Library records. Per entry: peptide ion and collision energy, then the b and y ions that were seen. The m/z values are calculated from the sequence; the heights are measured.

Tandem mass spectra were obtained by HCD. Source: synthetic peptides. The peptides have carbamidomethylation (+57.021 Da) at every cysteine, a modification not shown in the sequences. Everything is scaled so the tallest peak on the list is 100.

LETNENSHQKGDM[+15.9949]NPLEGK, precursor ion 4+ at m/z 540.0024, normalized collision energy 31
147.113 13 y1
204.134 78 y2
243.134 72 b2
272.160 15 y5^2+
333.177 26 y3
344.182 1 b3
446.261 8 y4
457.222 2 y12^3+
524.247 4 y14^3+
543.314 52 y5
552.771 10 y10^2+
567.262 11 y15^3+
571.250 2 b15^3+
587.267 2 b5
605.276 26 y16^3+
616.801 7 y11^2+
638.959 100 y17^3+
657.357 11 y6
670.966 12 b18^3+
677.305 2 b12^2+
681.973 18 y18^3+
685.330 15 y12^2+
728.846 21 y13^2+
785.868 26 y14^2+
804.392 11 y7
807.844 7 b14^2+
850.389 33 y15^2+
856.371 8 b15^2+
907.410 16 y16^2+
912.913 20 b16^2+
976.440 15 y9
977.434 7 b17^2+
1104.535 3 y10

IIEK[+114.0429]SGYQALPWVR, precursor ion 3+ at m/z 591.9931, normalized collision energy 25
175.119 3 y1
227.175 21 b2
274.187 1 y2
279.163 13 y4^2+
335.705 2 y5^2+
356.218 4 b3
435.253 1 y7^2+
453.240 2 b7^2+
460.267 3 y3
517.269 7 b8^2+
552.788 12 b9^2+
557.319 100 y4
598.356 2 b4
609.330 2 b10^2+
670.404 14 y5
685.388 1 b5
709.881 7 y11^2+
741.441 23 y6
774.402 31 y12^2+
830.944 10 y13^2+
869.499 8 y7
905.473 4 b7
1033.531 3 b8
1089.584 3 y9
1104.568 15 b9
1176.616 5 y10
1217.652 2 b10

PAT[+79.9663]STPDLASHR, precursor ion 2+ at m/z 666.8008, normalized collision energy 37
169.097 19 b2
175.119 15 y1
350.111 16 b3
398.209 14 y7^2+
399.210 9 y3
470.247 11 y4
583.331 37 y5
698.358 7 y6
795.411 100 y7
896.458 20 y8
983.490 21 y9

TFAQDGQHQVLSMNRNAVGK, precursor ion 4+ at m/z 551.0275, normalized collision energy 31
147.113 14 y1
204.134 34 y2
249.123 44 b2
303.203 5 y3
320.160 5 b3
485.261 6 y13^3+
488.753 6 y9^2+
545.295 9 y10^2+
546.955 19 y15^3+
585.297 24 y16^3+
594.830 9 y11^2+
627.983 11 y17^3+
651.662 100 y18^3+
658.859 11 y12^2+
700.685 9 y19^3+
727.388 26 y13^2+
758.427 5 y7
819.928 20 y15^2+
877.442 58 y16^2+
889.467 5 y8
941.471 4 y17^2+
976.499 12 y9
1089.583 6 y10
1188.652 4 y11

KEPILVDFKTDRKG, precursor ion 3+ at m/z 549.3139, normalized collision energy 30
204.134 3 y2
258.145 7 b2
352.706 4 y6^2+
360.235 5 y3
426.240 36 y7^2+
468.282 3 b4
475.262 3 y4
483.754 3 y8^2+
533.288 5 y9^2+
576.310 21 y5
581.366 4 b5
586.340 1 b10^2+
589.830 20 y10^2+
646.372 7 y11^2+
680.434 1 b6
694.898 100 y12^2+
704.405 7 y6
759.420 14 y13^2+
795.461 9 b7
851.473 7 y7
942.529 1 b8
966.500 10 y8
1065.569 6 y9
1178.653 5 y10

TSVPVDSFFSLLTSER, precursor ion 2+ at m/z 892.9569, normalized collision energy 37
175.119 25 y1
189.087 23 b2
288.155 1 b3
304.162 3 y2
385.208 3 b4
391.194 14 y3
492.241 24 y4
605.325 28 y5
651.322 1 y11^2+
718.409 20 y6
749.383 3 y13^2+
805.441 58 y7
952.510 76 y8
1099.578 37 y9
1186.610 73 y10
1301.637 100 y11
1400.706 30 y12
1497.758 77 y13

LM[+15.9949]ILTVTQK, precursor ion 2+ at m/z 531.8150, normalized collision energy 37
147.113 31 y1
261.127 100 b2
275.171 26 y2
374.211 26 b3
376.219 77 y3
475.287 29 y4
576.335 54 y5
689.419 69 y6
802.503 66 y7
949.539 6 y8

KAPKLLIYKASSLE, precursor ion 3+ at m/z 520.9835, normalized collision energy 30
148.060 100 y1
200.139 12 b2
261.145 14 y2
269.689 5 b5^2+
297.192 4 b3
326.231 13 b6^2+
382.773 6 b7^2+
399.206 1 y7^2+
425.287 6 b4
455.748 2 y8^2+
464.305 2 b8^2+
528.352 2 b9^2+
538.371 9 b5
563.871 7 b10^2+
607.387 7 b11^2+
632.879 6 y11^2+
634.341 10 y6
650.903 20 b12^2+
651.455 13 b6
681.406 21 y12^2+
707.445 21 b13^2+
716.924 7 y13^2+
764.539 9 b7
797.404 35 y7
910.488 17 y8
927.603 7 b8
1023.572 5 y9
1055.698 2 b9
1126.735 1 b10
1136.656 2 y10